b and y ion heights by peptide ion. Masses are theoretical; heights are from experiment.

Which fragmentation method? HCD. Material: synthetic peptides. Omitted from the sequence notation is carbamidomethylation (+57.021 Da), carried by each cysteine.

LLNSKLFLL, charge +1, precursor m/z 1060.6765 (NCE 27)
227.18	9	b2
341.22	14	b3
428.25	16	b4
556.35	35	b5
633.43	7	y5
669.43	80	b6
720.47	9	y6
816.50	87	b7
834.51	8	y7
929.58	100	b8

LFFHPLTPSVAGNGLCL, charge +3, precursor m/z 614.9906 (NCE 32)
132.10	55	y1
261.16	15	b2
292.13	100	y2
545.29	63	b4
719.88	49	b14++
755.42	17	b6
856.47	36	b7
1040.56	15	b9
1139.62	17	b10
1210.66	12	b11
1438.75	14	b14

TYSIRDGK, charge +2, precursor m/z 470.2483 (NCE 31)
147.11	23	y1
204.13	15	y2
265.12	12	b2
338.19	1	y6++
352.15	2	b3
419.72	7	y7++
475.26	4	y4
588.35	8	y5
675.38	100	y6
736.36	10	b6
838.44	12	y7

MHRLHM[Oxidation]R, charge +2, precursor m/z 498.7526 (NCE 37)
175.12	100	y1
269.11	84	b2
338.18	24	b5++
425.21	45	b3
538.29	7	b4
572.30	7	y4
675.35	42	b5

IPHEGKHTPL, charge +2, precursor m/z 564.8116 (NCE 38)
229.15	100	y2
330.20	8	y3
450.74	20	b8++
459.74	15	y8++
499.26	11	b9++
508.27	8	y9++
781.42	11	y7

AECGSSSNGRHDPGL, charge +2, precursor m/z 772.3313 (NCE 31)
201.09	9	b2
286.18	100	y3
361.12	7	b3
592.28	9	y12++
629.75	40	b12++
672.29	54	y13++
706.78	9	b14++
751.38	9	y7
952.46	9	y9
1183.55	23	y12
1258.49	65	b12

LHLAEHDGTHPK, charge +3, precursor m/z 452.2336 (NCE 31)
147.11	12	y1
244.17	76	y2
251.15	100	b2
351.19	9	b6++
364.23	14	b3
396.19	22	y7++
408.70	13	b7++
460.71	7	y8++
496.23	28	y9++
539.29	25	y5
552.78	94	y10++
556.27	8	b10++
564.31	15	b5
621.30	25	y11++
654.32	33	y6
791.38	10	y7
920.42	6	y8
974.47	9	b9
991.46	7	y9